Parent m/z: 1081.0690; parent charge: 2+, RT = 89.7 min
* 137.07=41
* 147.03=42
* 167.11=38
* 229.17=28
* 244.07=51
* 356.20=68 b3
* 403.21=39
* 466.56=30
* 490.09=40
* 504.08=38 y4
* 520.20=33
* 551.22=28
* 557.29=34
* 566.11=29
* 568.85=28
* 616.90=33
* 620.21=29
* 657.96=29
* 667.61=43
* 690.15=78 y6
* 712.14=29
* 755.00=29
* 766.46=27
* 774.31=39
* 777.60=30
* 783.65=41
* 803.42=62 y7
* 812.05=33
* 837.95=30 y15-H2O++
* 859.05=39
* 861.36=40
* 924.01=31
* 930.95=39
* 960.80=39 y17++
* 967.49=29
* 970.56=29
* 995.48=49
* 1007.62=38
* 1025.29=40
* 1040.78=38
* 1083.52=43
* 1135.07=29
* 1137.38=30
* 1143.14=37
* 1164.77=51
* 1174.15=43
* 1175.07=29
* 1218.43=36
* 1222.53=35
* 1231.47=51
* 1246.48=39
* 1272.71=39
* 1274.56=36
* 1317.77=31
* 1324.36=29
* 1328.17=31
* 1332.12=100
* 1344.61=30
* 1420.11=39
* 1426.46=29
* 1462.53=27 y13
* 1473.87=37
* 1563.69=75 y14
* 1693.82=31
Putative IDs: {"LQNLETMTNLTVLSVQSNR": "90%"}
Elemental formula: C90H157N27O32S | Monoisotopic mass: 2160.1209 Da | Error: +1.2 ppm | Bonds covered: 7 of 18 | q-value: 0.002 | Protein's organism: Xenopus laevis | Order taken from the database: L1-Q2, L4-E5, M7-V12, S14-V15, Q16-R19

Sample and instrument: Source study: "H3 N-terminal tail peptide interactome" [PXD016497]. This one is from Xenopus laevis. Proteins were subjected to digestion with trypsin. The spectra come from Orbitrap Fusion, and fragmentation was by HCD. The fragment scans are low resolution (about ±0.5 m/z).